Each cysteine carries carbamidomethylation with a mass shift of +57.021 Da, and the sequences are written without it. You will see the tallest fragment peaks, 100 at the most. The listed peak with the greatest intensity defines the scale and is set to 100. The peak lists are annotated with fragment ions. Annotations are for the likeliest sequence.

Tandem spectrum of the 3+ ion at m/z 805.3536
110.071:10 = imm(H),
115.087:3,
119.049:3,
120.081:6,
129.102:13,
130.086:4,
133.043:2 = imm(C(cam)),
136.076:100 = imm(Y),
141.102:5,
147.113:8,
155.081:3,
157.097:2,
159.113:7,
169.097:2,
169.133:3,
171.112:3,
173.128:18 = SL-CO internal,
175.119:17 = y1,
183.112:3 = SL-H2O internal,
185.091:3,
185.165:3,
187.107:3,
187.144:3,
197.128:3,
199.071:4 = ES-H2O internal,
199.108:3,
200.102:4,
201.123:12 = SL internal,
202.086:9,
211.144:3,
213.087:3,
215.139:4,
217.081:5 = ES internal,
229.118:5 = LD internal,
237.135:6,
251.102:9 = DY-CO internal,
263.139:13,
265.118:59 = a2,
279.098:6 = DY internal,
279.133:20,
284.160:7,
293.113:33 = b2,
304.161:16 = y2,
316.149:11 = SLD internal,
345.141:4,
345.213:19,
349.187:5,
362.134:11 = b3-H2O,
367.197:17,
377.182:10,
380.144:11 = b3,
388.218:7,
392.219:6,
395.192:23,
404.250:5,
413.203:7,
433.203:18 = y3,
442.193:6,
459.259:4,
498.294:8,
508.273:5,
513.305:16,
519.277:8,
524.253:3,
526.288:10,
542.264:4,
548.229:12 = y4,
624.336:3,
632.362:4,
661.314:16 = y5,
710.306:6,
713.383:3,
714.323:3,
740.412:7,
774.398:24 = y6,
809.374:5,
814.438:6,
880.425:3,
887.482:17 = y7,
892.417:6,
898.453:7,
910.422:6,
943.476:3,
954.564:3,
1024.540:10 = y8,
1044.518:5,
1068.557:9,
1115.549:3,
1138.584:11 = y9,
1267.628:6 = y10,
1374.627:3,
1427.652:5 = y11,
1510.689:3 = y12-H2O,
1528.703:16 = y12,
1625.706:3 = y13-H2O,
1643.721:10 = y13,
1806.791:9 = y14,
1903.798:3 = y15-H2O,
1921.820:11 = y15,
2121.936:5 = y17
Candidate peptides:
1. YESLDYDTCENHLLLDEER (almost certain, 99%)
Elemental formula: C102H152N26O40S
Monoisotopic mass: 2413.0380 Da
Precursor mass error: +0.4 ppm
Explained intensity: 56%
Stretches of unproven order: Y1-E2

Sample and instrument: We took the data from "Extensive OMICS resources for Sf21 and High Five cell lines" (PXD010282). Species in the dataset: Spodoptera frugiperda and Trichoplusia ni. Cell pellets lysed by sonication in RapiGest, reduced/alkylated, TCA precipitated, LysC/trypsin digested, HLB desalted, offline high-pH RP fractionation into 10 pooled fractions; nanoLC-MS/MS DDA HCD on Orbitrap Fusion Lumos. Proteolysis: trypsin. Fragment m/z values are singly charged equivalents where a charge could be assigned, and as recorded otherwise.